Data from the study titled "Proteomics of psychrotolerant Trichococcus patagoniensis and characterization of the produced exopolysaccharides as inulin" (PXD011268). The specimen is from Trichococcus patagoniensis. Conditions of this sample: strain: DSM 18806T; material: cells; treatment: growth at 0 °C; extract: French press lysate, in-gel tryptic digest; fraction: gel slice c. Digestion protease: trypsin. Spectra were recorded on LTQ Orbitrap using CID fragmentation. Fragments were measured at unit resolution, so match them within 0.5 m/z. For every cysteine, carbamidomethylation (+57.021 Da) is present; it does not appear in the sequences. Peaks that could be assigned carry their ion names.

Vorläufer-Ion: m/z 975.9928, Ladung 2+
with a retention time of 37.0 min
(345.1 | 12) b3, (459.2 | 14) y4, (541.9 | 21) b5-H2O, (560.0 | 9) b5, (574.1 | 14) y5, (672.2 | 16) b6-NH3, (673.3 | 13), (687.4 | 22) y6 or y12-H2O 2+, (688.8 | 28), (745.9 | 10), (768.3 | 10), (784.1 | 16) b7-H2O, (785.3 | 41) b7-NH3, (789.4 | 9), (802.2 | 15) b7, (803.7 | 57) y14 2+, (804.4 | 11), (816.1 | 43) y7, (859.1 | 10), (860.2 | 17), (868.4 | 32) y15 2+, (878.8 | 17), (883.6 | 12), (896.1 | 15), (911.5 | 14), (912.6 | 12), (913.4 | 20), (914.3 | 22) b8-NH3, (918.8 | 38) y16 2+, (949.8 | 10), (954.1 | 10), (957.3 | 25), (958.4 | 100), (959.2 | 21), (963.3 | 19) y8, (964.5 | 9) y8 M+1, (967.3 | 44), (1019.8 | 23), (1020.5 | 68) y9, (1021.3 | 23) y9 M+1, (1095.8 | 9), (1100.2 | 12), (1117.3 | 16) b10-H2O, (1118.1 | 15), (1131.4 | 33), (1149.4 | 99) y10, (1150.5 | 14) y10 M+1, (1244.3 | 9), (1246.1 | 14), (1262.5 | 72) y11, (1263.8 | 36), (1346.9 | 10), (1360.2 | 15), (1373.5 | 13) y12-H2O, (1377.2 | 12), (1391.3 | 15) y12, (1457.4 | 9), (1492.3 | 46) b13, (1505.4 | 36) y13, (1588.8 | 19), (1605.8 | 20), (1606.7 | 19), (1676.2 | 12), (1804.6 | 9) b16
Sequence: NTETNEIEGFEIDIAKK
Match probability: 99%
Modified residues: none | Molecular formula: C84H135N21O32 | Calculated monoisotopic mass: 1949.9582 Da | Intensity explained: 55% | Bond coverage: 13 of 16 | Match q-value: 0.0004 | Protein: Amino acid ABC transporter substrate-binding protein (PAAT family) (C8U37_11425, A0A2T5IHG3) | Protein positions: 69-85 | Measured neutral mass: 1949.971 Da | Residues whose order the peaks leave open: E11-I12, I14-K16